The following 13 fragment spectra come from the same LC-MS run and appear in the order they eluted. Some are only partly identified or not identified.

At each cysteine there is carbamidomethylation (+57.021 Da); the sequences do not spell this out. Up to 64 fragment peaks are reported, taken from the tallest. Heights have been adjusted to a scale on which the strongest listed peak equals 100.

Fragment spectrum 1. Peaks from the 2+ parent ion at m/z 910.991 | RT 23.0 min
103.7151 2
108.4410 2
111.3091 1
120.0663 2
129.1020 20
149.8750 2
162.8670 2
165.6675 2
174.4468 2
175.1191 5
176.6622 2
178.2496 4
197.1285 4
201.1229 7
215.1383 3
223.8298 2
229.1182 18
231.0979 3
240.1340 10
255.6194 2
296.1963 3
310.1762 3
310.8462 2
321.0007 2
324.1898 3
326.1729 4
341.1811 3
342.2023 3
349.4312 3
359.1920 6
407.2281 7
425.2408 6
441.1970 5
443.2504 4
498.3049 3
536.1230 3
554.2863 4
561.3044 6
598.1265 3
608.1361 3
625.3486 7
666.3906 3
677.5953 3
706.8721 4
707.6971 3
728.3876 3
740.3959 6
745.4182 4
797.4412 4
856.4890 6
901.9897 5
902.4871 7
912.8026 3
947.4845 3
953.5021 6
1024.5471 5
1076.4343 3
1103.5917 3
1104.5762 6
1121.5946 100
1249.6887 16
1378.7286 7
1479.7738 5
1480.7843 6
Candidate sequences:
1) EVITEKPAGTETVYKR	99%
Calculated monoisotopic mass: 1819.9680 Da | Intensity explained: 68%
Annotation: 175.1191 = y1 | 197.1285 = internal-IT-H2O | 201.1229 = a2 | 215.1383 = internal-IT | 229.1182 = b2 | 231.0979 = internal-TE | 324.1898 = b3-H2O | 341.1811 = internal-TEK-H2O | 342.2023 = b3 | 359.1920 = internal-TEK | 425.2408 = b4-H2O | 443.2504 = b4 | 554.2863 = b5-H2O | 561.3044 = y10^2 | 625.3486 = y11^2 | 666.3906 = y5 | 740.3959 = y13^2 | 797.4412 = b7 | 901.9897 = prec-H2O^2 | 902.4871 = prec-H2O^2 iso1 | 953.5021 = y8 | 1024.5471 = y9 | 1103.5917 = y10-H2O | 1104.5762 = y10-NH3 | 1121.5946 = y10 | 1249.6887 = y11 | 1378.7286 = y12 | 1479.7738 = y13 | 1480.7843 = y13 iso1

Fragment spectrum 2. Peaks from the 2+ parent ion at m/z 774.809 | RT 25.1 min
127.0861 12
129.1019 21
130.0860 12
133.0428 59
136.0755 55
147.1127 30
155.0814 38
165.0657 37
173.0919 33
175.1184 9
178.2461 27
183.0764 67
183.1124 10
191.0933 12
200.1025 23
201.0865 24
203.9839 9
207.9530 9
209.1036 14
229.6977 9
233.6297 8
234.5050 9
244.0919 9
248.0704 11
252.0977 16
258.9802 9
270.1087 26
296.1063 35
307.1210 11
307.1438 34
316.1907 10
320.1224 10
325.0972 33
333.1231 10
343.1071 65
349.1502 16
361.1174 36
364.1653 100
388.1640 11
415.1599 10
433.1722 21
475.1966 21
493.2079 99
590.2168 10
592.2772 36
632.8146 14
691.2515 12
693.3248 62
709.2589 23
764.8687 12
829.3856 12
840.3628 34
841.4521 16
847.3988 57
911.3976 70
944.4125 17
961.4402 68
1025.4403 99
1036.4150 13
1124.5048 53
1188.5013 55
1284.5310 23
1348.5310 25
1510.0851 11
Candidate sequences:
1) [Acetyl]-ASCYNAM[Oxidation]TVEGCK	85%
2) something else	15%
Calculated monoisotopic mass: 1547.6055 Da | Intensity explained: 71%
Annotation: 129.1019 = y1-H2O | 130.0860 = y1-NH3 | 133.0428 = Imm-C(cam) | 136.0755 = Imm-Y | 147.1127 = y1 | 173.0919 = a2 | 183.0764 = b2-H2O | 201.0865 = b2 | 248.0704 = internal-SC | 307.1438 = y2 | 333.1231 = a3 | 343.1071 = b3-H2O | 349.1502 = internal-YNA | 361.1174 = b3 | 364.1653 = y3 | 475.1966 = y4-H2O | 493.2079 = y4 | 592.2772 = y5 | 691.2515 = b6-H2O | 693.3248 = y6 | 709.2589 = b6 | 840.3628 = y7 | 847.3988 = y8-CH4SO | 911.3976 = y8 | 961.4402 = y9-CH4SO | 1025.4403 = y9 | 1124.5048 = y10-CH4SO | 1188.5013 = y10 | 1284.5310 = y11-CH4SO | 1348.5310 = y11

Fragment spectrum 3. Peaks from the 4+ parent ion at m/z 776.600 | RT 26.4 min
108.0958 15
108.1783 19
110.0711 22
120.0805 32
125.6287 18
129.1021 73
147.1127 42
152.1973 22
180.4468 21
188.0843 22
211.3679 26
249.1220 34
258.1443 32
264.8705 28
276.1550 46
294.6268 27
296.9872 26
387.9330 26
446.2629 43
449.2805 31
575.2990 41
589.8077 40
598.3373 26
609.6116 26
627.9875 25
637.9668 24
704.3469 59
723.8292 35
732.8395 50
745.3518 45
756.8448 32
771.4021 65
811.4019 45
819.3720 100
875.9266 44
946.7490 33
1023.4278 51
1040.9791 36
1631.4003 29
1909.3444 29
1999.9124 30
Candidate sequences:
1) FTIVHHNN[Deamidated]GKEEITENTDGM[Oxidation]DEEAVEK	75%
2) FTIVHHN[Deamidated]NGKEEITENTDGM[Oxidation]DEEAVEK	15%
3) something else	10%
Annotation under the best match: 110.0711 = Imm-H | 120.0805 = Imm-F | 129.1021 = y1-H2O | 147.1127 = y1 | 249.1220 = b2 | 258.1443 = y2-H2O | 276.1550 = y2 | 446.2629 = y4 | 575.2990 = y5 | 598.3373 = b5 | 704.3469 = y6 | 811.4019 = b14^2 | 819.3720 = y7 | 875.9266 = b15^2 | 1023.4278 = y9 | 1040.9791 = b18^2

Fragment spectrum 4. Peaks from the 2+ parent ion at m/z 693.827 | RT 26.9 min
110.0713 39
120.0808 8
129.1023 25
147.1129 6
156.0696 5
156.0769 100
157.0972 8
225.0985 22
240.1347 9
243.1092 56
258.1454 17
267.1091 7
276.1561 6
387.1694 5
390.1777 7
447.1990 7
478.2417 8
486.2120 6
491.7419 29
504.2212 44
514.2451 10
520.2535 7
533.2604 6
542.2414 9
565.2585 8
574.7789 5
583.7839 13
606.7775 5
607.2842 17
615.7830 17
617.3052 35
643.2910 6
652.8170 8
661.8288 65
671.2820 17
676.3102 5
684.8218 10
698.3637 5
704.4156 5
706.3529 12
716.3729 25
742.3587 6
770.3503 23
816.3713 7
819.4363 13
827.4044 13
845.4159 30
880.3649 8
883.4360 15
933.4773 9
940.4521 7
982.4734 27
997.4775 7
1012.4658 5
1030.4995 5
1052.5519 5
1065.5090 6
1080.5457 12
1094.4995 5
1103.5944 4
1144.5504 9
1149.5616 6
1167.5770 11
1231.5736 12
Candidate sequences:
1) GVTM[Oxidation]HEVIGGFSH	99%
Calculated monoisotopic mass: 1385.6398 Da | Intensity explained: 90%
Annotation: 110.0713 = Imm-H | 120.0808 = Imm-F | 129.1023 = a2 | 156.0769 = y1 | 157.0972 = b2 | 225.0985 = y2-H2O | 240.1347 = b3-H2O | 243.1092 = y2 | 258.1454 = b3 | 267.1091 = internal-HE | 387.1694 = b4-H2O | 390.1777 = y3 | 447.1990 = y4 | 478.2417 = b5-CH4SO | 486.2120 = y5-H2O | 491.7419 = y9^2 | 504.2212 = y5 | 514.2451 = a5 | 533.2604 = y10-CH4SO^2 | 542.2414 = b5 | 565.2585 = y10^2 | 583.7839 = y11-CH4SO^2 | 606.7775 = y11-H2O^2 | 607.2842 = b12-H2O^2 | 615.7830 = y11^2 | 617.3052 = y6 | 643.2910 = a6 | 661.8288 = prec-CH4SO^2 | 671.2820 = b6 | 684.8218 = prec-H2O^2 | 698.3637 = y7-H2O | 706.3529 = b7-CH4SO | 716.3729 = y7 | 742.3587 = a7 | 770.3503 = b7 | 819.4363 = b8-CH4SO | 827.4044 = y8-H2O | 845.4159 = y8 | 883.4360 = b8 | 933.4773 = b10-CH4SO | 940.4521 = b9 | 982.4734 = y9 | 997.4775 = b10 | 1065.5090 = y10-CH4SO | 1080.5457 = b11-CH4SO | 1144.5504 = b11 | 1167.5770 = b12-CH4SO | 1231.5736 = b12

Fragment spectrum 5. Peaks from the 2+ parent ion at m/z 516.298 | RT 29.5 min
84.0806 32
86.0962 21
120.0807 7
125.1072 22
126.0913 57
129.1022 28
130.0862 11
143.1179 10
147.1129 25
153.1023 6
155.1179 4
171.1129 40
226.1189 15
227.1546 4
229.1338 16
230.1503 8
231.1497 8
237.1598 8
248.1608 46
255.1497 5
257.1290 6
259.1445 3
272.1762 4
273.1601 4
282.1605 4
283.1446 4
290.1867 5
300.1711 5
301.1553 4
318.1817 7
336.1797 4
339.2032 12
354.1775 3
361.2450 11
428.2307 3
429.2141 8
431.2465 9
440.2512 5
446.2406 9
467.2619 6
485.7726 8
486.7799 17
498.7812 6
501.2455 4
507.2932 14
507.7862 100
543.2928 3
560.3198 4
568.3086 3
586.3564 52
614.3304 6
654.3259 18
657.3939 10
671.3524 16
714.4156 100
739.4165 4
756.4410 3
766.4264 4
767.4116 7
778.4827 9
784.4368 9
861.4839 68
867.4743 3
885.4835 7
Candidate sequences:
1) [Acetyl]-KFGAPQITK	90%
Calculated monoisotopic mass: 1030.5811 Da | Intensity explained: 77%
Annotation: 84.0806 = Imm-K-NH3 | 86.0962 = Imm-L/I | 120.0807 = Imm-F | 129.1022 = y1-H2O | 130.0862 = y1-NH3 | 143.1179 = a1 | 147.1129 = y1 | 171.1129 = b1 | 226.1189 = internal-PQ | 230.1503 = y2-H2O | 248.1608 = y2 | 290.1867 = a2 | 300.1711 = b2-H2O | 301.1553 = b2-NH3 | 318.1817 = b2 | 336.1797 = b6^2 | 339.2032 = internal-PQI | 354.1775 = internal-GAPQ | 361.2450 = y3 | 428.2307 = b4-H2O | 429.2141 = b4-NH3 | 431.2465 = y8^2 | 440.2512 = internal-PQIT | 446.2406 = b4 | 507.2932 = prec-H2O^2 | 507.7862 = prec-NH3^2 | 543.2928 = b5 | 586.3564 = y5 | 654.3259 = b6-NH3 | 657.3939 = y6 | 671.3524 = b6 | 714.4156 = y7 | 756.4410 = a7 | 766.4264 = b7-H2O | 767.4116 = b7-NH3 | 784.4368 = b7 | 861.4839 = y8 | 867.4743 = b8-H2O | 885.4835 = b8

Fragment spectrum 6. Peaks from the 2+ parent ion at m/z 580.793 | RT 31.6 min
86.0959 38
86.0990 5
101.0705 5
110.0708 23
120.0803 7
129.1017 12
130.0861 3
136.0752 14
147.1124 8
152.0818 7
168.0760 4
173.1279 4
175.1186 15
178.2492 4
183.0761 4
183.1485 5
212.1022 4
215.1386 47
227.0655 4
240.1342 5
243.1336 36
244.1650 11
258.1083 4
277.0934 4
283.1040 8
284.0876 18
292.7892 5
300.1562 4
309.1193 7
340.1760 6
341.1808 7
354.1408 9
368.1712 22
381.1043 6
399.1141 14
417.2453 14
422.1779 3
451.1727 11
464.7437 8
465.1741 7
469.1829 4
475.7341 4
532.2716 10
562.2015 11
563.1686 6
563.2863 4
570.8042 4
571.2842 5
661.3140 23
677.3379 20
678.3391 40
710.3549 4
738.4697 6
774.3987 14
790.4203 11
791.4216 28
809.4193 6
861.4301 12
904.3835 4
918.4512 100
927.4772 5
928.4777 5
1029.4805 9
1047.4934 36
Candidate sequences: no reliable match

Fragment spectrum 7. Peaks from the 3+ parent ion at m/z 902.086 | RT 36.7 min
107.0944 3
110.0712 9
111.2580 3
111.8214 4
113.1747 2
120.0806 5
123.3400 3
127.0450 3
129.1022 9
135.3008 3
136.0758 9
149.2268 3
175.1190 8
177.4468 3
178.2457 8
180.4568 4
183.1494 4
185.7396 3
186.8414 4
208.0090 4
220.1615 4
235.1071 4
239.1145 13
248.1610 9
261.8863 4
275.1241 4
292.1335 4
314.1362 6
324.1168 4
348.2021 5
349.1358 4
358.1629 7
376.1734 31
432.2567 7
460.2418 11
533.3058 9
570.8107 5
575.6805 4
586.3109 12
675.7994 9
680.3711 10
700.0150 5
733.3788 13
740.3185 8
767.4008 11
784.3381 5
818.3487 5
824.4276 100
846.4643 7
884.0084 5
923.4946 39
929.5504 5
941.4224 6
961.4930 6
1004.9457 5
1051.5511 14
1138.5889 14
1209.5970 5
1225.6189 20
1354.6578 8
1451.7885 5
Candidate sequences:
1) THHPIFIN[Deamidated]CNDESSQVGSFTSGLR	90%
2) THHPIFINCN[Deamidated]DESSQVGSFTSGLR	5%
Calculated monoisotopic mass: 2703.2347 Da | Intensity explained: 69%
Annotation under the best match: 110.0712 = Imm-H | 120.0806 = Imm-F | 175.1190 = y1 | 235.1071 = internal-SF | 239.1145 = b2 | 275.1241 = internal-HH | 348.2021 = internal-HPI | 358.1629 = b3-H2O | 376.1734 = b3 | 432.2567 = y4 | 533.3058 = y5 | 586.3109 = b5 | 675.7994 = b11^2 | 680.3711 = y6 | 733.3788 = b6 | 740.3185 = b12^2 | 767.4008 = y7 | 818.3487 = b14-H2O^2 | 824.4276 = y8 | 846.4643 = b7 | 923.4946 = y9 | 961.4930 = b8 | 1051.5511 = y10 | 1138.5889 = y11 | 1225.6189 = y12 | 1354.6578 = y13

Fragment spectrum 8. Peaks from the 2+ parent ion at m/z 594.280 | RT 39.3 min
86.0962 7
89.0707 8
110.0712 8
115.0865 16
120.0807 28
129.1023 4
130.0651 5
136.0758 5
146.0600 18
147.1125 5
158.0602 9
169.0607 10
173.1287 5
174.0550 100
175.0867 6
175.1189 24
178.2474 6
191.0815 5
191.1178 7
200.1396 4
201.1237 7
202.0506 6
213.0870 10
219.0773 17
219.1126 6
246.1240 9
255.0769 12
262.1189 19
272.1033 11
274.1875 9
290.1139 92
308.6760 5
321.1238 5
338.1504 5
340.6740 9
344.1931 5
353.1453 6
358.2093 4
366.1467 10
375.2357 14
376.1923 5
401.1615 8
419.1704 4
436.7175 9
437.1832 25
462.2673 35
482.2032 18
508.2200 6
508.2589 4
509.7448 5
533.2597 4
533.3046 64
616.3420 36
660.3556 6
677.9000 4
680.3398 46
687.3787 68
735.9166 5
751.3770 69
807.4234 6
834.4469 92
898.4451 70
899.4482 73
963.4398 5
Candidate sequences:
1) AW[Dioxidation]FAM[Oxidation]ASTVR	90%
Calculated monoisotopic mass: 1186.5441 Da | Intensity explained: 71%
Annotation: 120.0807 = Imm-F | 173.1287 = internal-TV-CO | 175.1189 = y1 | 191.1178 = internal-FA-CO | 201.1237 = internal-TV | 219.1126 = internal-FA | 262.1189 = a2 | 272.1033 = b2-H2O | 274.1875 = y2 | 290.1139 = b2 | 308.6760 = y6-CH4SO^2 | 338.1504 = internal-W[Dioxidation]F-CO | 340.6740 = y6^2 | 344.1931 = y7-CH4SO^2 | 358.2093 = y3-NH3 | 366.1467 = internal-W[Dioxidation]F | 375.2357 = y3 | 376.1923 = y7^2 | 419.1704 = b3-H2O | 437.1832 = b3 | 462.2673 = y4 | 508.2200 = b4 | 533.3046 = y5 | 616.3420 = y6-CH4SO | 680.3398 = y6 | 687.3787 = y7-CH4SO | 751.3770 = y7 | 834.4469 = y8-CH4SO | 898.4451 = y8 | 899.4482 = y8 iso1

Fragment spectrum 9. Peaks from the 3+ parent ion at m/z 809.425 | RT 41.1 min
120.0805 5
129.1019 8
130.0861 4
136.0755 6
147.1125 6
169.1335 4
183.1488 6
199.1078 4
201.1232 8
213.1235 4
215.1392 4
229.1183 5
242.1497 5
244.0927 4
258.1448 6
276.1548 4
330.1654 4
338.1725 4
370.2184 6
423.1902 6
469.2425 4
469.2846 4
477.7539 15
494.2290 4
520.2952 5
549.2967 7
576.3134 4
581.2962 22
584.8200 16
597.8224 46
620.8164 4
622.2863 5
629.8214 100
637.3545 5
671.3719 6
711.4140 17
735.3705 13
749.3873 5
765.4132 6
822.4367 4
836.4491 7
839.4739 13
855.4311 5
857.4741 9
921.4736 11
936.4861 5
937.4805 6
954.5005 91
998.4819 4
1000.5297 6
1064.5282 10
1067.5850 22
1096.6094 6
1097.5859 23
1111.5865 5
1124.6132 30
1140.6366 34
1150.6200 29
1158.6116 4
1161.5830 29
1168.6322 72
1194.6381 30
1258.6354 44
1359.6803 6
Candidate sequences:
1) VNRVELQDITPPE[Methyl]SVLQAM[Oxidation]EK	90%
Calculated monoisotopic mass: 2425.2523 Da | Intensity explained: 88%
Annotation: 129.1019 = y1-H2O | 130.0861 = y1-NH3 | 147.1125 = y1 | 199.1078 = internal-TP | 201.1232 = internal-VE-CO | 215.1392 = internal-IT | 229.1183 = internal-VE | 242.1497 = internal-LQ | 244.0927 = internal-QD | 258.1448 = y2-H2O | 276.1548 = y2 | 330.1654 = internal-DIT | 338.1725 = internal-PPE[Methyl] | 370.2184 = b3 | 423.1902 = y3 | 469.2425 = b8-NH3^2 | 469.2846 = b4 | 477.7539 = b8^2 | 494.2290 = y4 | 549.2967 = y10-CH4SO^2 | 581.2962 = y10^2 | 584.8200 = b10^2 | 597.8224 = y11-CH4SO^2 | 620.8164 = y11-H2O^2 | 622.2863 = y5 | 629.8214 = y11^2 | 637.3545 = internal-PPE[Methyl]SVL | 671.3719 = y6-CH4SO | 711.4140 = b6 | 735.3705 = y6 | 839.4739 = b7 | 857.4741 = y8-CH4SO | 921.4736 = y8 | 936.4861 = b8-H2O | 937.4805 = b8-NH3 | 954.5005 = b8 | 1000.5297 = y9-CH4SO | 1064.5282 = y9 | 1067.5850 = b9 | 1097.5859 = y10-CH4SO | 1140.6366 = a10 | 1150.6200 = b10-H2O | 1161.5830 = y10 | 1168.6322 = b10 | 1194.6381 = y11-CH4SO | 1258.6354 = y11 | 1359.6803 = y12

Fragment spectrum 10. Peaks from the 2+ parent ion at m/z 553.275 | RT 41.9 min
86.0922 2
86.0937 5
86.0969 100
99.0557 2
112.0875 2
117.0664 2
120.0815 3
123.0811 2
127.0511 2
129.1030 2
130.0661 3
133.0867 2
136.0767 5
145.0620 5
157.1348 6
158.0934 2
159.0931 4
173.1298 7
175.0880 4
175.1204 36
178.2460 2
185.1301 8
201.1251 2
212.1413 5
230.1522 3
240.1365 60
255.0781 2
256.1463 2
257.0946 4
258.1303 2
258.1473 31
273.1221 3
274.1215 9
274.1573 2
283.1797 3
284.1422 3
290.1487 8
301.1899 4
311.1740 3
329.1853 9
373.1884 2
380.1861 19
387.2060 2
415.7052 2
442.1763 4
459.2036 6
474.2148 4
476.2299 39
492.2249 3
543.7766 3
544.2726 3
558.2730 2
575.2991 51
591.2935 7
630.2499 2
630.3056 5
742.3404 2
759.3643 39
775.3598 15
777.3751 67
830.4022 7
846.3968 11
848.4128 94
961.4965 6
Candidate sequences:
1) GSIAW[Oxidation]VWDR	75%
2) something else	25%
Annotation: 86.0969 = Imm-L/I | 112.0875 = Imm-R-NH3 | 117.0664 = a2 | 127.0511 = b2-H2O | 145.0620 = b2 | 157.1348 = internal-IA-CO | 158.0934 = y1-NH3 | 159.0931 = Imm-W | 173.1298 = internal-SI-CO | 175.1204 = y1 | 185.1301 = internal-IA | 201.1251 = internal-SI | 230.1522 = a3 | 240.1365 = b3-H2O | 258.1473 = b3 | 273.1221 = y2-NH3 | 274.1215 = internal-AW[Oxidation] | 290.1487 = y2 | 301.1899 = a4 | 311.1740 = b4-H2O | 329.1853 = b4 | 373.1884 = internal-AW[Oxidation]V | 380.1861 = y5-H2O^2 | 387.2060 = internal-IAW[Oxidation] | 415.7052 = y6-H2O^2 | 459.2036 = y3-NH3 | 476.2299 = y3 | 544.2726 = prec-H2O^2 | 558.2730 = y4-NH3 | 575.2991 = y4 | 759.3643 = y5-H2O | 777.3751 = y5 | 830.4022 = y6-H2O | 848.4128 = y6 | 961.4965 = y7

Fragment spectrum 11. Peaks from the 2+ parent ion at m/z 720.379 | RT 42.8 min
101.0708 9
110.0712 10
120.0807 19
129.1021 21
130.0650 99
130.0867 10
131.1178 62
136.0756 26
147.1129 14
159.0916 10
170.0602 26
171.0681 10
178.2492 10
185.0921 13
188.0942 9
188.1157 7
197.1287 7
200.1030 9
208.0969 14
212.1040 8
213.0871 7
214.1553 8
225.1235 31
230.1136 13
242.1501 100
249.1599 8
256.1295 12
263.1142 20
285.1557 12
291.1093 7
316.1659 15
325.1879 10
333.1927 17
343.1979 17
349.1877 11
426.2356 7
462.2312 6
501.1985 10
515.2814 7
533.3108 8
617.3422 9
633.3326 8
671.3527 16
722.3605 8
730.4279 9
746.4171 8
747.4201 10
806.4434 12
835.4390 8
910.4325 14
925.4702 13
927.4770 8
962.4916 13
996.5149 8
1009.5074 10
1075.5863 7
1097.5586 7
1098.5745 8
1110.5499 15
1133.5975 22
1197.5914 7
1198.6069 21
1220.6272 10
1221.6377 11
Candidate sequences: not identified

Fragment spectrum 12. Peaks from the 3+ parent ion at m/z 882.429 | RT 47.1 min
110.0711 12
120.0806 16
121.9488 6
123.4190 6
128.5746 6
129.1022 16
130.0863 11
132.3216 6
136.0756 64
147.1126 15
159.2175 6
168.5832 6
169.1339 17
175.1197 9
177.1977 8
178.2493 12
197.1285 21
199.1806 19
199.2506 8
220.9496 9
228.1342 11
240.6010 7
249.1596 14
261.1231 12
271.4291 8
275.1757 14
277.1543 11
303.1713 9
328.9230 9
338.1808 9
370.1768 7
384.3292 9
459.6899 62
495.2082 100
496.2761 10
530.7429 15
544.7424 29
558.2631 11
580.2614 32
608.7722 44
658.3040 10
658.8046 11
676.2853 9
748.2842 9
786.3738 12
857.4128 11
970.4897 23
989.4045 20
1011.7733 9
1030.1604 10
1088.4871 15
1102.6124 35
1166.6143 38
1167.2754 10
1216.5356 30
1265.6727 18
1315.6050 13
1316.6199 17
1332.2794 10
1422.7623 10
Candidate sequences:
1) HGDEHVAGDAVAGVYPVLADLTM[Oxidation]YK selected as M+1	99%
Calculated monoisotopic mass: 2643.2639 Da | Intensity explained: 69%
Annotation: 110.0711 = Imm-H | 129.1022 = y1-H2O | 130.0863 = y1-NH3 | 136.0756 = Imm-Y | 147.1126 = y1 | 169.1339 = internal-PV-CO | 197.1285 = internal-PV | 228.1342 = internal-VAG | 261.1231 = internal-YP | 459.6899 = b9^2 | 495.2082 = b10^2 | 496.2761 = internal-PVLAD | 544.7424 = b11^2 | 558.2631 = y4 | 580.2614 = b12^2 | 608.7722 = b13^2 | 658.3040 = b14^2 | 658.8046 = b14^2 iso1 | 786.3738 = y6 | 857.4128 = y7 | 970.4897 = y8 | 989.4045 = b10 | 1088.4871 = b11 | 1102.6124 = y10-CH4SO | 1166.6143 = y10 | 1216.5356 = b13 | 1265.6727 = y11-CH4SO | 1315.6050 = b14

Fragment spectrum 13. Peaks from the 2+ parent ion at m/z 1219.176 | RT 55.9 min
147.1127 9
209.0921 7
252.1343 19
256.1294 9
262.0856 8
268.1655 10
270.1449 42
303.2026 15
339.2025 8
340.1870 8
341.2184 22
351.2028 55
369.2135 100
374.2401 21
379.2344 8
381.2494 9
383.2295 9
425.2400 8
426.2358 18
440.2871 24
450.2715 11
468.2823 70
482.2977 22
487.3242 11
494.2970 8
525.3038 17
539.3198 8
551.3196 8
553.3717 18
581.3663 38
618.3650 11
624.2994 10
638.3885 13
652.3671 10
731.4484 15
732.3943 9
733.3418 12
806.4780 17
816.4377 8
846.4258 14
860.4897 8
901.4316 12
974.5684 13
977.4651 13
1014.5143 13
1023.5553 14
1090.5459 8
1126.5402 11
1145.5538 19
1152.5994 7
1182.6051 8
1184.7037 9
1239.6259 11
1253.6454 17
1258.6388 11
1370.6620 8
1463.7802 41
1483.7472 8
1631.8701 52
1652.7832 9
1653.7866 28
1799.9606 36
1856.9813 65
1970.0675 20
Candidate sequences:
1) [Delta:H(2)C(2)]-DKVVIGPAPAPITEYELMIAGVK	90%
Calculated monoisotopic mass: 2436.3338 Da | Intensity explained: 73%
Annotation: 147.1127 = y1 | 252.1343 = b2-H2O | 268.1655 = internal-IGP | 270.1449 = b2 | 303.2026 = y3 | 339.2025 = internal-IGPA | 341.2184 = a3 | 351.2028 = b3-H2O | 369.2135 = b3 | 374.2401 = y4 | 379.2344 = internal-PAPI | 383.2295 = internal-APIT | 440.2871 = a4 | 450.2715 = b4-H2O | 468.2823 = b4 | 487.3242 = y5 | 553.3717 = a5 | 581.3663 = b5 | 618.3650 = y6 | 638.3885 = b6 | 731.4484 = y7 | 732.3943 = y13^2 | 733.3418 = internal-PITEYE | 806.4780 = b8 | 816.4377 = y15^2 | 860.4897 = y8 | 974.5684 = b10 | 1023.5553 = y9 | 1152.5994 = y10 | 1184.7037 = b12 | 1253.6454 = y11 | 1463.7802 = y13 | 1631.8701 = y15 | 1799.9606 = y17 | 1856.9813 = y18 | 1970.0675 = y19

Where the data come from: Taxonomy: Prevotella intermedia ATCC 25611 = DSM 20706. Sample details: strain: ATCC 25611. The protease here was trypsin. Mass spectrometer: Orbitrap Fusion Lumos.